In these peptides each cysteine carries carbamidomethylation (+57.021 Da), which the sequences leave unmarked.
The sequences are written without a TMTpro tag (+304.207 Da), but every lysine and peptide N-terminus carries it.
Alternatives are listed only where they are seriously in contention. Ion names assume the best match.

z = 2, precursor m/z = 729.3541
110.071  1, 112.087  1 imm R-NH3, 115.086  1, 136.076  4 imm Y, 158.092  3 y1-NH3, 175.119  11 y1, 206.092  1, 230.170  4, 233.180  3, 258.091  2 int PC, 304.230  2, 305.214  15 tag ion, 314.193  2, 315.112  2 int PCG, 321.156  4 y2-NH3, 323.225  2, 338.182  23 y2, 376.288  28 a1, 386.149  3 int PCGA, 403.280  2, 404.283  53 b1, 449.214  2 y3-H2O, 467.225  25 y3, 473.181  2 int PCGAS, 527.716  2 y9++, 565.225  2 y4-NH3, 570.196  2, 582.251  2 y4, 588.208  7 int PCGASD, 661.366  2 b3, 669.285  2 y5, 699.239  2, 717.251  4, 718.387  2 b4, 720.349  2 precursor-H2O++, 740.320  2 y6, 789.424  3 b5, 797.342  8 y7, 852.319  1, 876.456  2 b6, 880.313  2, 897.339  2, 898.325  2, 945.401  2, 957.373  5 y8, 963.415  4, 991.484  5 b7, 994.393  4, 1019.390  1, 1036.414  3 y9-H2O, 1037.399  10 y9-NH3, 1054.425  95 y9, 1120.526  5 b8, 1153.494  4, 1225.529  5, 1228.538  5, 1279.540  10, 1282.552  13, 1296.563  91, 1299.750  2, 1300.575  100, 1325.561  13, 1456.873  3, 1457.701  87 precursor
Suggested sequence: VPCGASDEYR [firm]
PTMs: only the fixed ones | Chemical formula: C55[13C]7H97N15[15N]2O21S | Error: -0.3 ppm | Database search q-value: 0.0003 | Observed mass: 1456.694 Da | Residues whose order the peaks leave open: none

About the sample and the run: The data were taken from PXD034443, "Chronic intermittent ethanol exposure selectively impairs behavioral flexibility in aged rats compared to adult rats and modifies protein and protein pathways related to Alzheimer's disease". The sample material stems from Rattus norvegicus. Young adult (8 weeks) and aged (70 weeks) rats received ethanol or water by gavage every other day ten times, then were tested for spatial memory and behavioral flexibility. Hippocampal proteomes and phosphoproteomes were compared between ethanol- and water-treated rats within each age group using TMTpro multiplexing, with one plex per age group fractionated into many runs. Sample details: material: hippocampus; time: aged (70 weeks old at start); tmt mix: ethanol gavage and water gavage rats; fraction: 15. Enzymatic digestion was performed using trypsin. Source instrument: Q Exactive HF.